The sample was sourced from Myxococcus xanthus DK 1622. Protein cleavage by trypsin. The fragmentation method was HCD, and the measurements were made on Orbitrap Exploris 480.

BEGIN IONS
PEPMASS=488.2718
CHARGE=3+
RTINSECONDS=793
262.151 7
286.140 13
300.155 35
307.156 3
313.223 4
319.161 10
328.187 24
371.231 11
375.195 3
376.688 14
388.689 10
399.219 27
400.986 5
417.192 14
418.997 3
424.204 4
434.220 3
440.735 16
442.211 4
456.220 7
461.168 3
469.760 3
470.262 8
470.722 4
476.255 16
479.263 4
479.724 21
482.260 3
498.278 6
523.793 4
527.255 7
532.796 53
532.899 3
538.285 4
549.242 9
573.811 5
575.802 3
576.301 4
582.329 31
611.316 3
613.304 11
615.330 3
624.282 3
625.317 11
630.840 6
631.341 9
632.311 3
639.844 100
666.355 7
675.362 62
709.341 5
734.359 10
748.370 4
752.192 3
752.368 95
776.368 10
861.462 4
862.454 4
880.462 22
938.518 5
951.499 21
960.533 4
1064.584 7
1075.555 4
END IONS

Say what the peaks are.
m/z 639.844: y12++
m/z 752.368: y7
m/z 675.362: y13++
m/z 532.796: y10++
m/z 300.155: b3
m/z 582.329: y11++
m/z 399.219: b4
m/z 328.187: internal-DVL
m/z 880.462: y8
m/z 951.499: y9
m/z 476.255: y9++
m/z 440.735: y8++
m/z 376.688: y7++
m/z 286.140: internal-ADV
m/z 371.231: a4
m/z 319.161: y3
m/z 734.359: y7-H2O
m/z 631.341: y12-H2O++ isotope
m/z 549.242: internal-PQAHD
m/z 1064.584: y10
m/z 456.220: y4
m/z 666.355: y13-H2O++
m/z 527.255: y5
m/z 630.840: y12-H2O++
m/z 573.811: y11-NH3++
m/z 523.793: y10-H2O++
m/z 862.454: y8-H2O
m/z 313.223: internal-LAK

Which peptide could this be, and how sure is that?
LADVLAKPQAHDGK
Confidence in the match: 0.99

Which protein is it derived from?
DUF4920 domain-containing protein (MXAN_1455, Q1DCB1), residues 107 to 120.

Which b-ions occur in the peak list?
b3 and b4.

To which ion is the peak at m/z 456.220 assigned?
Ion: y4. m/z: 456.220. Corresponds to the last 4 residues (HDGK), charge 1+.